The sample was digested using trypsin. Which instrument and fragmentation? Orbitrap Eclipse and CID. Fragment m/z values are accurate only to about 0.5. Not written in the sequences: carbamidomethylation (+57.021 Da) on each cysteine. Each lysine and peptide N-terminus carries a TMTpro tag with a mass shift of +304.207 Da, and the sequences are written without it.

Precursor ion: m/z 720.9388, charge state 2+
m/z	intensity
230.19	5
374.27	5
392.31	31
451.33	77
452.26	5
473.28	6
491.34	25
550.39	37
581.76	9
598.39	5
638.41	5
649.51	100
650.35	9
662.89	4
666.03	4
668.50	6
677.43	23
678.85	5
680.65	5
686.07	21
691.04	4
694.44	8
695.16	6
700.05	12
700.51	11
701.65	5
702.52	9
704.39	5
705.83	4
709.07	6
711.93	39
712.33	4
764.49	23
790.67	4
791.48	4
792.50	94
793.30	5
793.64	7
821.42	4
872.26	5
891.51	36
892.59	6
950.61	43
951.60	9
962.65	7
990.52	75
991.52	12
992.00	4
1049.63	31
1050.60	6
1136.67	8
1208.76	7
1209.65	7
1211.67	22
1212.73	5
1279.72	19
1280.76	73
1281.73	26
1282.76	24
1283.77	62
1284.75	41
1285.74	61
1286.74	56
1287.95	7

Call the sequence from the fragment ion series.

The precursor ion at m/z 720.9388 carries charge 2+, so its neutral mass is 1439.863 Da.

From the C-terminus, the y series, with water plus one proton (19.018) as its origin:
y1 451.33: +432.31 = K(+304.21)
y2 550.39: +99.06 = V
y3 649.51: +99.12 = V
y4 764.49: +114.98 = D
y5 950.61: +186.12 = W
y6 1049.63: +99.02 = V
From the final y ion to the whole peptide (MH+): 391.24 = S with the terminal +304.21

b ions read from the N-terminal end; the starting point is a proton (1.007):
b1 392.31: +391.30 = S with the terminal +304.21
b2 491.34: +99.03 = V
b3 677.43: +186.09 = W
b4 792.50: +115.07 = D
b5 891.51: +99.01 = V
b6 990.52: +99.01 = V
Last b -> MH+ - H2O (whole peptide): 432.34 = K(+304.21)

The matched peptide reads SVWDVVK and has a calculated mass of 1439.863 Da.

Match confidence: 0.99
Assignments:
392.31	b1
451.33	y1
452.26	y1 isotope
473.28	b2-H2O
491.34	b2
550.39	y2
649.51	y3
650.35	y3 isotope
677.43	b3
711.93	precursor-H2O++
764.49	y4
792.50	b4
891.51	b5
892.59	b5 isotope
950.61	y5
951.60	y5 isotope
962.65	a6
990.52	b6
991.52	b6 isotope
1049.63	y6
1050.60	y6 isotope